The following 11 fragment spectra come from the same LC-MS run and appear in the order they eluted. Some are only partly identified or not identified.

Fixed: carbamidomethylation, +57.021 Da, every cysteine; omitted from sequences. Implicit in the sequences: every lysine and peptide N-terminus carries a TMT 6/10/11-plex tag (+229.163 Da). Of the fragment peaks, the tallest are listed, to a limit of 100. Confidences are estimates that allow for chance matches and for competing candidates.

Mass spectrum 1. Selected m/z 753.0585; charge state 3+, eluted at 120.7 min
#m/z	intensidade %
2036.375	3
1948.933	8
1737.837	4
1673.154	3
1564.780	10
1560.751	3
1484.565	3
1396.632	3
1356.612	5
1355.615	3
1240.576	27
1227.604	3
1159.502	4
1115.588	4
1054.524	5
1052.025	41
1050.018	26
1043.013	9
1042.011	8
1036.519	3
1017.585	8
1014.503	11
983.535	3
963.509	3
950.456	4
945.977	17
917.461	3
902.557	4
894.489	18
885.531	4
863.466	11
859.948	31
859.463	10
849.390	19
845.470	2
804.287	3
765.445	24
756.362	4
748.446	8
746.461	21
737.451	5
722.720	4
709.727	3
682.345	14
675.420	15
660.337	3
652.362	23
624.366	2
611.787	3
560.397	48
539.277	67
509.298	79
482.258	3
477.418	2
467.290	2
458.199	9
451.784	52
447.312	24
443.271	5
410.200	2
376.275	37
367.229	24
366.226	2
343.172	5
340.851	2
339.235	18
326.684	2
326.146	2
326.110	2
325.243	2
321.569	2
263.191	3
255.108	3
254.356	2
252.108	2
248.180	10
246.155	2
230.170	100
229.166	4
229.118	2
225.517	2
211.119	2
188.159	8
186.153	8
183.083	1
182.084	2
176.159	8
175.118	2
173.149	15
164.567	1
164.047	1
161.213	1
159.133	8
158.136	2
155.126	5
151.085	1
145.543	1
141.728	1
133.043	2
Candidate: HGDLLECADDRADLAK
Confidence: confident
Other possibilities: none close
Formula: C89[13C]8H159N25[15N]2O32S | Matched intensity: 70% | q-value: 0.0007 | Order taken from the database: A8-D9
Fragment matches: 133.04 immonium C(cam), 229.12 internal DL, 230.17 cleaved tag, 326.68 b4(2+), 339.24 a1, 343.17 internal DRA, 367.23 b1, 376.28 y1, 443.27 y6-17(2+), 447.31 y2, 451.78 y6(2+), 458.20 internal ADDR, 509.30 y7(2+), 539.28 b3, 560.40 y3, 611.79 b9-18(2+), 624.37 a4, 652.36 b4, 675.42 y4, 682.35 y10(2+), 737.45 a5, 746.46 y5, 756.36 b11(2+), 765.45 b5, 849.39 b13(2+), 859.95 y13(2+), 885.53 y6-17, 894.49 b6, 902.56 y6, 917.46 y14(2+), 945.98 y15(2+), 1017.59 y7, 1054.52 b7, 1115.59 y8-17, 1240.58 b9, 1355.62 b10, 1356.61 b10 isotope

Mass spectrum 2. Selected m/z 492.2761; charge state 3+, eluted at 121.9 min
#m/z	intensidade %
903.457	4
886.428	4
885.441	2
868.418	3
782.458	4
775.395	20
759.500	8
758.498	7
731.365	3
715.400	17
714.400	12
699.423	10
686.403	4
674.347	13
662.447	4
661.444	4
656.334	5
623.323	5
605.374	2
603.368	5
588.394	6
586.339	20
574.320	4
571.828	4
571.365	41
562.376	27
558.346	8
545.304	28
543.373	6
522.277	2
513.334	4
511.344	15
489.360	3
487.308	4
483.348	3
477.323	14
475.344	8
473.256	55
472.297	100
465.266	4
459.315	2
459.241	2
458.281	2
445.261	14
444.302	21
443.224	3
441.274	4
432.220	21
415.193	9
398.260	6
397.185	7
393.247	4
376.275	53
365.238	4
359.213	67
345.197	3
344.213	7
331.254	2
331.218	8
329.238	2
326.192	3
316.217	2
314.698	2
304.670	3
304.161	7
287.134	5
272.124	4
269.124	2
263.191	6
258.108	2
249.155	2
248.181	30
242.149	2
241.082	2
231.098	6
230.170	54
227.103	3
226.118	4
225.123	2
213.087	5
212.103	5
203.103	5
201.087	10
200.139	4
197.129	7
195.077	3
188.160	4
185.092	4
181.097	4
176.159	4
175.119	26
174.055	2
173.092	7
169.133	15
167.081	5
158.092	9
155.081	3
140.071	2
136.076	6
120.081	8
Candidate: ELVQTEIQER isolated at M+1
Confidence: confident
Other possibilities: none close
Formula: C60[13C]4H109N16[15N]O22 | Matched intensity: 48% | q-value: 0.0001 | Order taken from the database: none
Fragment matches: 158.09 y1-17, 175.12 y1, 203.10 internal TE-28, 213.09 internal TE-18, 230.17 cleaved tag, 231.10 internal TE, 242.15 internal IQ, 258.11 internal QE, 287.13 y2-17, 304.16 y2, 331.22 a1, 359.21 b1, 415.19 y3-17, 432.22 y3, 443.22 y7-18(2+), 444.30 a2, 472.30 b2, 543.37 a3, 545.30 y4, 571.37 b3, 656.33 y5-18, 674.35 y5, 699.42 b4, 775.40 y6, 782.46 b5-18, 885.44 y7-18, 886.43 y7-17, 903.46 y7

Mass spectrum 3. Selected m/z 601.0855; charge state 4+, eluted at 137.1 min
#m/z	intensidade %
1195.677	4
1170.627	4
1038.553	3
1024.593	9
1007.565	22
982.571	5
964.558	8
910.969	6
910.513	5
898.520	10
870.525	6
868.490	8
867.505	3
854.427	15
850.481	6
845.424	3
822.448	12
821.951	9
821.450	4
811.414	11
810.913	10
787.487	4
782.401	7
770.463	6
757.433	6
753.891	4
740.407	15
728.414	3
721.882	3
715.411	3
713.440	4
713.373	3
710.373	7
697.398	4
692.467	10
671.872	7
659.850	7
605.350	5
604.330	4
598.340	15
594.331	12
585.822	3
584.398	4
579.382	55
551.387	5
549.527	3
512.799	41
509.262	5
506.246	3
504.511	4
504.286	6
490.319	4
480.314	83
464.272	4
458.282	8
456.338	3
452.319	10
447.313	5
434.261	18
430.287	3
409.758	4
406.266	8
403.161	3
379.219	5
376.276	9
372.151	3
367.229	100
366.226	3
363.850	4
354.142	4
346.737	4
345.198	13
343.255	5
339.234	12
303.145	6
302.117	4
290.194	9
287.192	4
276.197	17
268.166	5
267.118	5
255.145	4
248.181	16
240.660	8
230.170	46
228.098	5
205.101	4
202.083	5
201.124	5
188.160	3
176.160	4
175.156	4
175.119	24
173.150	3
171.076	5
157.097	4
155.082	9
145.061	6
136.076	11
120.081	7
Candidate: HIVLSGGSTMYPGLPSRLER isolated at M+2
Confidence: confident
Other possibilities: none close
Formula: C103[13C]4H176N29[15N]O30S | Matched intensity: 66% | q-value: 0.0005 | Order taken from the database: G13-L14, P15-E19
Fragment matches: 136.08 immonium Y, 145.06 internal SG, 155.08 internal PG, 175.12 y1, 201.12 internal LS, 202.08 internal SGG, 230.17 cleaved tag, 240.66 b2(2+), 268.17 internal PGL, 290.19 b3(2+), 339.23 a1, 346.74 b4(2+), 367.23 b1, 379.22 y6(2+), 409.76 b6-18(2+), 452.32 a2, 464.27 y8(2+), 480.31 b2, 504.29 y9-17(2+), 512.80 y9(2+), 551.39 a3, 579.38 b3, 585.82 y10-17(2+), 594.33 y10(2+), 659.85 y11(2+), 692.47 b4, 710.37 y12(2+), 740.41 y6-17, 753.89 y13(2+), 757.43 y6, 782.40 y14(2+), 810.91 y15(2+), 811.41 y15(2+) isotope, 821.95 b14(2+), 822.45 b14(2+) isotope, 845.42 y16-18(2+), 854.43 y16(2+), 910.51 y8-17, 910.97 y17(2+), 1007.57 y9-17, 1024.59 y9, 1170.63 y10-17

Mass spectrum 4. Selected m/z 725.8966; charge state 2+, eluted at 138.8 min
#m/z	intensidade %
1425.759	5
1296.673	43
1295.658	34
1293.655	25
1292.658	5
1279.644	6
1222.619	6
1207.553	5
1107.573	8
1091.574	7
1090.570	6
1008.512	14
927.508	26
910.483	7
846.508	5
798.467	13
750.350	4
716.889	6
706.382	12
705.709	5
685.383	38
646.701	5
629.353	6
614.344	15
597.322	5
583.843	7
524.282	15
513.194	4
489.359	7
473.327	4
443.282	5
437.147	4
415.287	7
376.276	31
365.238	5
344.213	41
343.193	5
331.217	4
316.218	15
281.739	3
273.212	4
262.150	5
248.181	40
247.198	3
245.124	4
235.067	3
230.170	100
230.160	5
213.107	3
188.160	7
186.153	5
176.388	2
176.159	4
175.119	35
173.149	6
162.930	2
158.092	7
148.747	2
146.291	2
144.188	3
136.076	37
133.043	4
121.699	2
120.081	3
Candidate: NVGNALEYVSR
Confidence: confident
Other possibilities: none close
Formula: C60[13C]4H104N17[15N]O20 | Matched intensity: 55% | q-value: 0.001 | Order taken from the database: G3-N4
Fragment matches: 136.08 immonium Y, 158.09 y1-17, 175.12 y1, 230.17 cleaved tag, 245.12 y2-17, 262.15 y2, 316.22 a1, 344.21 b1, 415.29 a2, 443.28 b2, 524.28 y4, 597.32 b4-17, 614.34 b4, 685.38 b5, 716.89 precursor-18(2+), 798.47 b6, 910.48 b7-17, 927.51 b7, 1008.51 y9, 1090.57 b8, 1091.57 b8 isotope, 1107.57 y10

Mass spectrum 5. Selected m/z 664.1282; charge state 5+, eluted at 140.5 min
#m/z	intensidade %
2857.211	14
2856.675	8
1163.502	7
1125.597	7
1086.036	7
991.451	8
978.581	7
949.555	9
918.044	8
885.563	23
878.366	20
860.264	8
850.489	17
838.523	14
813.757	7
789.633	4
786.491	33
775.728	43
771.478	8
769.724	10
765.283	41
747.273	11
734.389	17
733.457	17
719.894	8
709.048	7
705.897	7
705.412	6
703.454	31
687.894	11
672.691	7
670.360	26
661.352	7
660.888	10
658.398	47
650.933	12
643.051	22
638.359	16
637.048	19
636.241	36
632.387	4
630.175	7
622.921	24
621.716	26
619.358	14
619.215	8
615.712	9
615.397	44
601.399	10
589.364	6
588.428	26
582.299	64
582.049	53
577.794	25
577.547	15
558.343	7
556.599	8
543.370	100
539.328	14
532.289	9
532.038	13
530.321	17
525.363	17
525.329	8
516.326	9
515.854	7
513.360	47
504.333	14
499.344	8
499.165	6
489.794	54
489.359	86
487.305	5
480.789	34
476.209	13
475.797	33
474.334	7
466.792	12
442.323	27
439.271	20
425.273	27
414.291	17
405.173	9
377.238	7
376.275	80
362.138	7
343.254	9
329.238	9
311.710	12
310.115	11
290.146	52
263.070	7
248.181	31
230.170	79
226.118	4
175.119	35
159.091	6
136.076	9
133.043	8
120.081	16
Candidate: LVTDLTKVHTECCHGDLLECADDR isolated at M+1
Confidence: confident
Other possibilities: none close
Formula: C132[13C]8H229N37[15N]2O47S3 | Matched intensity: 33% | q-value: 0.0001 | Order taken from the database: T6-K7, V8-H9, T10-C13, G15-D16
Fragment matches: 133.04 immonium C(cam), 175.12 y1, 230.17 cleaved tag, 290.15 y2, 310.12 internal HGD, 343.25 b1, 405.17 y3, 442.32 b2, 476.21 y4, 525.36 b3-18, 543.37 b3, 615.40 b7(2+), 619.22 y5-17, 636.24 y5, 658.40 b4, 672.69 b13(3+), 733.46 b9(2+), 747.27 y6-18, 765.28 y6, 771.48 b5, 775.73 b16(3+), 878.37 y7, 991.45 y8, 1163.50 y10

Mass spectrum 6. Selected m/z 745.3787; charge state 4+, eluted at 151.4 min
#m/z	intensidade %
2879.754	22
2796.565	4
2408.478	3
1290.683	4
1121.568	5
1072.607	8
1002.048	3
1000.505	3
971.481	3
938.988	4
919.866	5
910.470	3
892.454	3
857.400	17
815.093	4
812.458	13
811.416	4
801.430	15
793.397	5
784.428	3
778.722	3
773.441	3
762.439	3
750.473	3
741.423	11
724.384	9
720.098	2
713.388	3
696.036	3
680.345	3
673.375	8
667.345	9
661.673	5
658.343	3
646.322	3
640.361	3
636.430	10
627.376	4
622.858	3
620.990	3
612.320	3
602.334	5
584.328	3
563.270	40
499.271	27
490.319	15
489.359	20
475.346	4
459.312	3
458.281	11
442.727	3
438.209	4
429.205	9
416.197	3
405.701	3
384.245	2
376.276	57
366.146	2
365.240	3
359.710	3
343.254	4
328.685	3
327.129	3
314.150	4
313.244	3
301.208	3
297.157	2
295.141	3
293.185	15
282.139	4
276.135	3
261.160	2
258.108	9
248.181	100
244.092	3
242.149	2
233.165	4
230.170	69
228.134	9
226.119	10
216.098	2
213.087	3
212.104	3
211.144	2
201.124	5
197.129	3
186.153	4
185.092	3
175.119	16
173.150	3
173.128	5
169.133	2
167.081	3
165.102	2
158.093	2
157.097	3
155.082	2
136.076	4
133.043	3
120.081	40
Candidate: M(ox)ADPQSIQESQNLSMFLANHNK isolated at M+1
Confidence: fairly confident
Other possibilities: none close
Formula: C121[13C]8H207N33[15N]2O41S2 | Matched intensity: 40% | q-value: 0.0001 | Order taken from the database: M1-D3, P4-L13, F16-L17
Fragment matches: 120.08 immonium F, 230.17 cleaved tag, 366.15 internal SMF, 376.28 y1, 384.25 b2-64, 490.32 y2, 499.27 b3-64, 563.27 b3, 602.33 y8(2+), 627.38 y3, 724.38 b5-64, 741.42 y4, 811.42 b6-64, 812.46 y5, 857.40 b6-18, 1072.61 y7, 1290.68 y9

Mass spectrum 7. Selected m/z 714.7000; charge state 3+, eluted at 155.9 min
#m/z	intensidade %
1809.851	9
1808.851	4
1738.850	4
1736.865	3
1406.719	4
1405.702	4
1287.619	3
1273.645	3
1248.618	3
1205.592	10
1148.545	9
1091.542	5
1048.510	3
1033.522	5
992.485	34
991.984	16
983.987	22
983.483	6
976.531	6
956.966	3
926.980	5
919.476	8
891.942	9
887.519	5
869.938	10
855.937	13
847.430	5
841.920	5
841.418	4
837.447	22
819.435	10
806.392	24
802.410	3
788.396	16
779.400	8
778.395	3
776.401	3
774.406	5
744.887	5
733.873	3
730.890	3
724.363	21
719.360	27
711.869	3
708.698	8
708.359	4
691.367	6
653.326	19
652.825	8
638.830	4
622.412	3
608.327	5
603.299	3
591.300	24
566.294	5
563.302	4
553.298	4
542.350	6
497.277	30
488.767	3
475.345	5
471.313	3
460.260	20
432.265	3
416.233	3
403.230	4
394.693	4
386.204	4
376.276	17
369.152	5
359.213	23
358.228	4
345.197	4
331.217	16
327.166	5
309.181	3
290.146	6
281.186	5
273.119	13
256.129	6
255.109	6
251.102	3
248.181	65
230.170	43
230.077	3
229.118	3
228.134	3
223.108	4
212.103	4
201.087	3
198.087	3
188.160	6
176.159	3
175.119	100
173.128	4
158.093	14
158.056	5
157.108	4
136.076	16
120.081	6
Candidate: ETMQSLNDRLASYLDR isolated at M+1
Confidence: confident
Other possibilities: none close
Formula: C87[13C]4H150N25[15N]O31S | Matched intensity: 66% | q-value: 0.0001 | Order taken from the database: none
Fragment matches: 136.08 immonium Y, 157.11 y1-18, 158.09 y1-17, 175.12 y1, 223.11 internal SY-28, 228.13 internal LN, 229.12 internal LD, 230.08 internal ND, 230.17 cleaved tag, 251.10 internal SY, 273.12 y2-17, 290.15 y2, 327.17 y5(2+), 331.22 a1, 359.21 b1, 386.20 y3-17, 403.23 y3, 432.27 a2, 460.26 b2, 488.77 y8-17(2+), 497.28 y8(2+), 563.30 a3, 566.29 y4, 591.30 b3, 603.30 y10-17(2+), 652.83 b9(2+), 653.33 y5, 691.37 a4, 708.36 precursor-18(3+), 708.70 precursor-17(3+), 711.87 y12(2+), 719.36 b4, 724.36 y6, 744.89 b11(2+), 778.40 a5, 779.40 b12-18(2+), 788.40 b12(2+), 806.39 b5, 819.44 y7-18, 837.45 y7, 841.42 y14(2+), 841.92 y14(2+) isotope, 869.94 b13(2+), 891.94 y15(2+), 919.48 b6, 983.99 b15(2+), 1033.52 b7, 1091.54 y9-17, 1148.55 b8, 1205.59 y10-17, 1287.62 b9-17, 1405.70 y12-17, 1738.85 b13

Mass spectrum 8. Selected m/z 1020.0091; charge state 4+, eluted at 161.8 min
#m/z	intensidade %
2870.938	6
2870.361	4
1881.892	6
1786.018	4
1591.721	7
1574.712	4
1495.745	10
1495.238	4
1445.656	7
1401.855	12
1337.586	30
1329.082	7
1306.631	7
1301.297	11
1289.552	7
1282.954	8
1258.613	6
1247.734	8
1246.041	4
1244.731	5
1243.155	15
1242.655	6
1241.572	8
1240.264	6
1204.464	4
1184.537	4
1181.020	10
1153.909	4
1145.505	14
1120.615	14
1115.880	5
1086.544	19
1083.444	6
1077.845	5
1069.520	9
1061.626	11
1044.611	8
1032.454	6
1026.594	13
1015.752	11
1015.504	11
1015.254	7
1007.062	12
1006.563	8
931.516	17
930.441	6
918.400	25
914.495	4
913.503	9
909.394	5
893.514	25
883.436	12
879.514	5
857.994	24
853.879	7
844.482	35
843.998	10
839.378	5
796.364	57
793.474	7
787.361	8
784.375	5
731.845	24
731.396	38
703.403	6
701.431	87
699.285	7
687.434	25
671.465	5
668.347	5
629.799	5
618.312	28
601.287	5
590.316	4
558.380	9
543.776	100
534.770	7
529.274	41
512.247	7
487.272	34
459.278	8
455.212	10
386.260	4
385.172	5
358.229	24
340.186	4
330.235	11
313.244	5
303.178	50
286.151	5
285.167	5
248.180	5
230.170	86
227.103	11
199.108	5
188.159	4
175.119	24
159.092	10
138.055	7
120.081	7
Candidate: QEMLLSLKPSEAPELDEDEGFGDWSQRPEQR isolated at M+2
Confidence: confident
Other possibilities: none close
Formula: C171[13C]8H278N44[15N]2O60S | Matched intensity: 85% | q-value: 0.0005 | Order taken from the database: L7-K8, P9-S10, P13-E14, L15-D16, G20-F21, W24-R27, P28-E29
Fragment matches: 120.08 immonium F, 159.09 immonium W, 175.12 y1, 199.11 internal PE-28, 227.10 internal PE, 230.17 cleaved tag, 285.17 y2-18, 286.15 y2-17, 303.18 y2, 330.24 a1, 340.19 internal PEL, 358.23 b1, 385.17 internal PSEA, 455.21 internal PELD, 459.28 a2, 487.27 b2, 512.25 y4-17, 529.27 y4, 534.77 y8-18(2+), 543.78 y8(2+), 558.38 internal SLK, 590.32 a3, 601.29 y9(2+), 618.31 b3, 629.80 y10(2+), 668.35 y5-17, 671.47 internal LSLK, 699.29 internal PELDED, 701.43 b8(2+), 703.40 a4, 731.40 b4, 731.85 y12(2+), 787.36 y13-18(2+), 793.47 b10(2+), 796.36 y13(2+), 844.48 b5, 853.88 y14(2+), 857.99 b11(2+), 883.44 y7-17, 893.51 b12(2+), 909.39 y15-18(2+), 913.50 b6-18, 918.40 y15(2+), 931.52 b6, 1006.56 b14(2+), 1007.06 b14(2+) isotope, 1015.25 precursor-17(4+), 1015.50 precursor-17(4+) isotope, 1015.75 precursor-17(4+) 2nd isotope, 1026.59 b7-18, 1032.45 y17(2+), 1069.52 y8-17, 1077.85 y26(3+), 1086.54 y8, 1120.62 b16(2+), 1145.51 y19(2+), 1181.02 y20(2+), 1184.54 y9-17, 1241.57 y10-17, 1242.66 b18(2+), 1243.16 b18(2+) isotope, 1329.08 y23-17(2+), 1337.59 y23(2+), 1401.86 b8, 1445.66 y12-17, 1495.24 b23(2+), 1495.75 b23(2+) isotope, 1574.71 y13-17, 1591.72 y13, 1786.02 b12

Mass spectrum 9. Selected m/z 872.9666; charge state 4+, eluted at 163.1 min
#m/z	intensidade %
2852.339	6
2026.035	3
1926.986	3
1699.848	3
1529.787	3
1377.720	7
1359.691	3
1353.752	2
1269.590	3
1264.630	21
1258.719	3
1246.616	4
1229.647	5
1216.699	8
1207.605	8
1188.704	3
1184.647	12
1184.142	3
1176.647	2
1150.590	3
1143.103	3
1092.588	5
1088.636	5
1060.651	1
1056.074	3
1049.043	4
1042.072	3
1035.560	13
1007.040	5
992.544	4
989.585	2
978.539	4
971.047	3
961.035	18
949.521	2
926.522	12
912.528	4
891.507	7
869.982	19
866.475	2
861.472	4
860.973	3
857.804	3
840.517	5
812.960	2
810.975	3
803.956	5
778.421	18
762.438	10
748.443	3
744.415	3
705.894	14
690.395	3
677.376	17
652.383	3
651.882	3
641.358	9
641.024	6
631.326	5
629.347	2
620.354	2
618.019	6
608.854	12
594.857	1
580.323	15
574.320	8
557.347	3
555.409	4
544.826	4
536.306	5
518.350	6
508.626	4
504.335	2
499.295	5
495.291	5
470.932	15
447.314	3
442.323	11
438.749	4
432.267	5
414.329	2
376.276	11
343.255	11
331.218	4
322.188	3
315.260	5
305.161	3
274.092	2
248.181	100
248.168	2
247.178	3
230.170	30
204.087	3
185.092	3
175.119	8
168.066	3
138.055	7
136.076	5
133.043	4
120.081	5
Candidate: RAAAYNLVQHGITNLCVIGGDGSLTGANIFR isolated at M+1
Confidence: confident
Other possibilities: none close
Formula: C149[13C]4H248N45[15N]O45S | Matched intensity: 47% | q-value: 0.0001 | Order taken from the database: R1-N6, C16-V17, A27-I29
Fragment matches: 120.08 immonium F, 133.04 immonium C(cam), 136.08 immonium Y, 175.12 y1, 230.17 cleaved tag, 305.16 y2-17, 322.19 y2, 438.75 b6(2+), 470.93 b11(3+), 495.29 b7(2+), 508.63 b12(3+), 536.31 b8-17(2+), 544.83 b8(2+), 580.32 b14(3+), 608.85 b9(2+), 618.02 b15(3+), 620.35 y5, 677.38 y6, 705.89 b11(2+), 778.42 y7, 803.96 b13-18(2+), 812.96 b13(2+), 860.97 b14-18(2+), 861.47 b14-17(2+), 869.98 b14(2+), 891.51 y8, 926.52 b15(2+), 978.54 y9, 1035.56 y10, 1056.07 b17(2+), 1060.65 a8, 1088.64 b8, 1150.59 y11, 1188.70 a9, 1207.61 y12, 1216.70 b9, 1246.62 y13-18, 1264.63 y13, 1353.75 b10, 1359.69 y14-18, 1377.72 y14

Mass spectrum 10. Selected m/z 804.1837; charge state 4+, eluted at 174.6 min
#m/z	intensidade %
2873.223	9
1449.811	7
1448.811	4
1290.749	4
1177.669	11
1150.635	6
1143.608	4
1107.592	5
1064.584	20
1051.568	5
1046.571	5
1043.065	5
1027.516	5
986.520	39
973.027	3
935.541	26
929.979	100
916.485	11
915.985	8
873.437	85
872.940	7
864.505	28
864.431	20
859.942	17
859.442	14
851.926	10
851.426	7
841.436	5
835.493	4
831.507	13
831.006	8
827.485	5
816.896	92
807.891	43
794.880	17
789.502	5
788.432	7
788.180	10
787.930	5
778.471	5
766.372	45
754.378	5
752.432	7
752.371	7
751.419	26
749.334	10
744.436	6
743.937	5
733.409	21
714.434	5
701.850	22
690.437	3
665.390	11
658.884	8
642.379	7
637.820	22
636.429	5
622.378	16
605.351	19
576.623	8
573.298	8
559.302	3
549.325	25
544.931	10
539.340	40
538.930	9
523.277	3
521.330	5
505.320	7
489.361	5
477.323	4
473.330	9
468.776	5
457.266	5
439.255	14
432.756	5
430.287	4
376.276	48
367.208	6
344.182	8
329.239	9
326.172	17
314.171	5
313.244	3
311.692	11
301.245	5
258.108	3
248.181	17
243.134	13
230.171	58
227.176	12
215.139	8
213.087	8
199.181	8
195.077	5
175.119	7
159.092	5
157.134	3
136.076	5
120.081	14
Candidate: GASAGREWTEQETLLLLEALEM(ox)YK isolated at M+1
Confidence: fairly confident
Other possibilities: none close
Formula: C137[13C]8H232N32[15N]2O45S | Matched intensity: 64% | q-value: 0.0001 | Order taken from the database: G1-T9, A19-M22
Fragment matches: 136.08 immonium Y, 159.09 immonium W, 199.18 internal LL-28, 215.14 internal TL, 227.18 internal LL, 230.17 cleaved tag, 243.13 internal LE, 258.11 internal EQ, 314.17 internal LEA, 326.17 internal ETL-18, 344.18 internal ETL, 376.28 y1, 457.27 internal ETLL, 521.33 y2-18, 539.34 y2, 573.30 b9(2+), 622.38 y3-64, 637.82 b10(2+), 701.85 b11(2+), 751.42 y4-64, 766.37 b12(2+), 787.93 precursor-64(4+), 788.18 precursor-64(4+) isotope, 788.43 precursor-64(4+) 2nd isotope, 807.89 b13-18(2+), 816.90 b13(2+), 841.44 b7-17, 864.43 b14-18(2+), 864.51 y5-64, 873.44 b14(2+), 929.98 b15(2+), 935.54 y6-64, 986.52 b16(2+), 1027.52 b8-17, 1043.07 b17(2+), 1064.58 y7-64, 1107.59 b18(2+), 1177.67 y8-64, 1290.75 y9-64

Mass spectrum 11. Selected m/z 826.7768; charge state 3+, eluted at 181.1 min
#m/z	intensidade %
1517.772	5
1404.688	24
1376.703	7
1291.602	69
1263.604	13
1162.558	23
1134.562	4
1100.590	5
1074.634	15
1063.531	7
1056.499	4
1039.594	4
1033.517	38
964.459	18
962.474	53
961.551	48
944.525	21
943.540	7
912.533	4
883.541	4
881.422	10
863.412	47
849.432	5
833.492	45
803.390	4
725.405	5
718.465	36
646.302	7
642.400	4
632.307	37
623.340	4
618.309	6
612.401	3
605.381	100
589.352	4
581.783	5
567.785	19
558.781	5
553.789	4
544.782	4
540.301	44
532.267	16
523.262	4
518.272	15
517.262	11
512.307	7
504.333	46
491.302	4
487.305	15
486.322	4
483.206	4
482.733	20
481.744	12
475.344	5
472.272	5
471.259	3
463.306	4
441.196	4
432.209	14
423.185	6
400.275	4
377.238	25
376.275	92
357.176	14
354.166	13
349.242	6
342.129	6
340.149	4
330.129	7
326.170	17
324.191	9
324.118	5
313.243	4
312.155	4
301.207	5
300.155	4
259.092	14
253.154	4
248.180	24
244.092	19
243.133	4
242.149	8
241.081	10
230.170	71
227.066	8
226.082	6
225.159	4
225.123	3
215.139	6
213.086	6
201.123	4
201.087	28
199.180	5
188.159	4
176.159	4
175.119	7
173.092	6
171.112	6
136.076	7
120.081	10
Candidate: FYPED(-h2o)VAEELIQDITQK
Confidence: tentative
Other possibilities: FYPE(-h2o)DVAEELIQDITQK (tentative)
Fragment matches for the first candidate: 120.08 immonium F, 136.08 immonium Y, 171.11 internal VA, 173.09 internal AE-28, 201.09 internal AE, 215.14 internal IT, 225.12 internal EL-18, 227.07 internal ED(-h2o), 230.17 cleaved tag, 241.08 internal EE-18, 242.15 internal IQ, 243.13 internal EL, 244.09 internal QD, 259.09 internal EE, 300.16 internal VAE, 324.12 internal PED(-h2o), 330.13 internal AEE, 349.24 a1, 357.18 internal IQD, 376.28 y1, 377.24 b1, 423.19 internal PED(-h2o)V, 472.27 y6-18(2+), 486.32 y2-18, 487.31 y2-17, 504.33 y2, 512.31 a2, 540.30 b2, 605.38 y3, 718.47 y4, 833.49 y5, 863.41 b5, 943.54 y6-18, 944.53 y6-17, 961.55 y6, 962.47 b6, 1033.52 b7, 1074.63 y7, 1134.56 a8, 1162.56 b8, 1263.60 a9, 1291.60 b9, 1404.69 b10, 1517.77 b11

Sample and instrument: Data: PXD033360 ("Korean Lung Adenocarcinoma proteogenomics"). Sampled organism(s): Homo sapiens. Peptides were produced with trypsin as the protease. Peptides were fragmented with HCD and the spectra were recorded on Q Exactive.